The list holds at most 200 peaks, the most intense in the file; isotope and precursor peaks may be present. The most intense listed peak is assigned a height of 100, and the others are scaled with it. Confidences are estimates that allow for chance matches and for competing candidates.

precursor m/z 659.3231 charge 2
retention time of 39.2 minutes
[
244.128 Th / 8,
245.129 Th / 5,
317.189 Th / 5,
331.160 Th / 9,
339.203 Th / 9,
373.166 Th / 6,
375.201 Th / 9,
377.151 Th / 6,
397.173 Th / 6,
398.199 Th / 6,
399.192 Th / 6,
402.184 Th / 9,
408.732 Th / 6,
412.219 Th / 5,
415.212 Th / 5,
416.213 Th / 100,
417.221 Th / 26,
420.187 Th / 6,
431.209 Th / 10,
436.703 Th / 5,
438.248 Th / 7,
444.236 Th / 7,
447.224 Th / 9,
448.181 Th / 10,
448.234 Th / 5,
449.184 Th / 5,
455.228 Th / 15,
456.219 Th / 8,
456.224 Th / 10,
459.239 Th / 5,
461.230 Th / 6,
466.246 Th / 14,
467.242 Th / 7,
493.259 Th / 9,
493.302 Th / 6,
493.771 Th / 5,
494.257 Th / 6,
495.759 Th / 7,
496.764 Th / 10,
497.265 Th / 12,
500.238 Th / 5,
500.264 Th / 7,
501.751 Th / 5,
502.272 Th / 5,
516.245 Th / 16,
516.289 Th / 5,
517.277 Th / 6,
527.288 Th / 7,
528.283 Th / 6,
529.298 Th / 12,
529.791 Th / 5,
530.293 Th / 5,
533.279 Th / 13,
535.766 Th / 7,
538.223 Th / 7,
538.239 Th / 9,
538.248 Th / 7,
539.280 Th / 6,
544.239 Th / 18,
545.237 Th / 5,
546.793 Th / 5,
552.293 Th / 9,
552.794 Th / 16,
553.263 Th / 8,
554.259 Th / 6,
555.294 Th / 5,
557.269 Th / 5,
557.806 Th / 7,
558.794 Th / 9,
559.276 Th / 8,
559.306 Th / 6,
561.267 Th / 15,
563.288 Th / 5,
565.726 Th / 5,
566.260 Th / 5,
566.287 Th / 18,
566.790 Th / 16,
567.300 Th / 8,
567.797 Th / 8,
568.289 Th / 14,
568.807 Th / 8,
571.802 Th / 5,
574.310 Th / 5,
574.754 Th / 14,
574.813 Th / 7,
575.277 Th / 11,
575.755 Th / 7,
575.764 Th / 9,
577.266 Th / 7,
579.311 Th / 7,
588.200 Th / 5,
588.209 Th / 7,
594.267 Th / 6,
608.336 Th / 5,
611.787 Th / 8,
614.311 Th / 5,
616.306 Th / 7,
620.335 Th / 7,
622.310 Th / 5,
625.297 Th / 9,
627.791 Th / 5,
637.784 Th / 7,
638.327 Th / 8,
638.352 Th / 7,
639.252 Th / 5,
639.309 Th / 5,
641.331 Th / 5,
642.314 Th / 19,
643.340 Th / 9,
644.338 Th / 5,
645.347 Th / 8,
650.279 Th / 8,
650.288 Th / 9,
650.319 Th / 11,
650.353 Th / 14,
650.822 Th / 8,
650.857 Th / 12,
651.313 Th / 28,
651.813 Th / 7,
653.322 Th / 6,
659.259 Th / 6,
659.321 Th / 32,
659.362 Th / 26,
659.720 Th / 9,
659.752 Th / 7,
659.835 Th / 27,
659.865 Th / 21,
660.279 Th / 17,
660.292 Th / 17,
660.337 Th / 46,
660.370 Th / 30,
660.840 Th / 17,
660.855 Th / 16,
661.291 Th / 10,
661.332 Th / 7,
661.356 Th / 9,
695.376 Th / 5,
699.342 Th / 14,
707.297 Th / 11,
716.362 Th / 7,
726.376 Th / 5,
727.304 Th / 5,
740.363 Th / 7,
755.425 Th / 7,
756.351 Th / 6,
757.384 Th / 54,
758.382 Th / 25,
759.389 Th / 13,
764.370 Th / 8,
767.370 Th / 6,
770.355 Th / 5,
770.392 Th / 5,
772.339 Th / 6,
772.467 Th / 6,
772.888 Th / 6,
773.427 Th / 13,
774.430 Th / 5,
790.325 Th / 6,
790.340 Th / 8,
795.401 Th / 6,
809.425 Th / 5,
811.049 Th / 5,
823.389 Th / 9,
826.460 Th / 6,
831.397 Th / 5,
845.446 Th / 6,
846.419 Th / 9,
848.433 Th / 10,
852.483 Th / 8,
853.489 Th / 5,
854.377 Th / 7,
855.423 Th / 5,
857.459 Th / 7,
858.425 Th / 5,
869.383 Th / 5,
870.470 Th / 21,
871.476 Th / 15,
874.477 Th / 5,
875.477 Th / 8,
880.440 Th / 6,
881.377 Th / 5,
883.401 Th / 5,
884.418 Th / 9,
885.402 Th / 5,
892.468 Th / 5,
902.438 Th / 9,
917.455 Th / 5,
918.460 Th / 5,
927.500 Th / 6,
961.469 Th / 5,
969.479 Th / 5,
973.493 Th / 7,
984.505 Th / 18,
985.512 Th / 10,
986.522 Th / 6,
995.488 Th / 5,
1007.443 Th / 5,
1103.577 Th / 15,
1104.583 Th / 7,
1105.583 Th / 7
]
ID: GEFNINNLPDGK - high
Chemical formula: C57H88N16O20
Calculated monoisotopic mass: 1316.6361 Da
Mass error: -3.4 ppm
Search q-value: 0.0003
Observed mass: 1316.632 Da
Interpreted peaks: 416.213: y4, 529.298: y5, 643.340: y6, 757.384: y7, 870.470: y8, 984.505: y9, 566.287: y10 2+, 448.181: b4, 561.267: b5, 902.438: b8, 398.199: y4-H2O, 399.192: y4-NH3, 740.363: y7-NH3, 622.310: y11-NH3 2+, 544.239: b5-NH3, 884.418: b8-H2O, 885.402: b8-NH3, 420.187: a4, 650.319: parent-H2O 2+, 659.321: parent 2+, 375.201: internal-FNI, 456.219: internal-NINN, 449.184: b4 M+1, 545.237: b5-NH3 M+1, 566.790: y10 2+ M+1, 644.338: y6 M+1, 650.822: parent-H2O 2+ M+1, 758.382: y7 M+1, 759.389: y7 M+2, 871.476: y8 M+1, 985.512: y9 M+1, 986.522: y9 M+2

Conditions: The material is from Phocaeicola dorei CL02T00C15. The sample: strain: CL02T00C15; medium: SAB+ broth. Enzymatic digestion was performed using trypsin. Run on timsTOF Pro.